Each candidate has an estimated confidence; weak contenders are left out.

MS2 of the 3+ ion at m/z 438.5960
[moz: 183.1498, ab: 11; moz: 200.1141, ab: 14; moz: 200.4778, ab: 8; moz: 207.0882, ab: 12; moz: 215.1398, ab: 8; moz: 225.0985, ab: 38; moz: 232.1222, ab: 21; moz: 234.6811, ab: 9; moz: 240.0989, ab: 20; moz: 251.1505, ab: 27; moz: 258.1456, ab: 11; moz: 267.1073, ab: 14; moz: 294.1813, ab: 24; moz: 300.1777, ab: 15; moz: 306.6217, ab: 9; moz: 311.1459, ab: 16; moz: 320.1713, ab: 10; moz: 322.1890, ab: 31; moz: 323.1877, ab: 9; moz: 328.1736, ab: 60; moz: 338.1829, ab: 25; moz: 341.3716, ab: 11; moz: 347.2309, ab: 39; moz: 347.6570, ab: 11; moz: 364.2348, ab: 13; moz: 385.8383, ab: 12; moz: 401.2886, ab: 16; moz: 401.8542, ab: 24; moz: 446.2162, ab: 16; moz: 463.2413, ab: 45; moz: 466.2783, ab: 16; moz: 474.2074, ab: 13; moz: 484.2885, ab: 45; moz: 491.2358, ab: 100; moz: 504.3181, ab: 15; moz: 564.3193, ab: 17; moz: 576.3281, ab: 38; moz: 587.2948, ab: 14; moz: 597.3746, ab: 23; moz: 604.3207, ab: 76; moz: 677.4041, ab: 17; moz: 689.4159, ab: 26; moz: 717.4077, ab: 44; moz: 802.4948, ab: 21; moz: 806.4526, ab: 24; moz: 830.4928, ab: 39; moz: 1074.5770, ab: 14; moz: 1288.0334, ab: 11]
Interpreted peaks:
200.11,b1
207.09,int(HS-H2O)
225.10,int(HS)
251.15,int(LH)
300.18,a2
311.15,b2-NH3
320.17,int(LHS-H2O)
328.17,b2
338.18,int(LHS)
347.23,y3
364.23,int(LLH)
463.24,a3
466.28,y4-H2O
474.21,b3-NH3
484.29,y4
491.24,b3
576.33,a4
587.29,b4-NH3
597.37,y5
604.32,b4
689.42,a5
717.41,b5
802.49,a6
830.49,b6
Candidate: [Carbamyl]-RQYLLLHSLK
Estimated confidence: 80%
Next best: other, probability 20%

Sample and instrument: The sample is from Homo sapiens. Sample details: strain: HEK293 stably expressing dCas9BAP and BirA; material: crosslinked chromatin; treatment: no guide (dCas9 alone); extract: streptavidin pull-down of biotinylated dCas9 (CAPTURE). Digestion of the proteins employed trypsin. Setup: Q Exactive, HCD.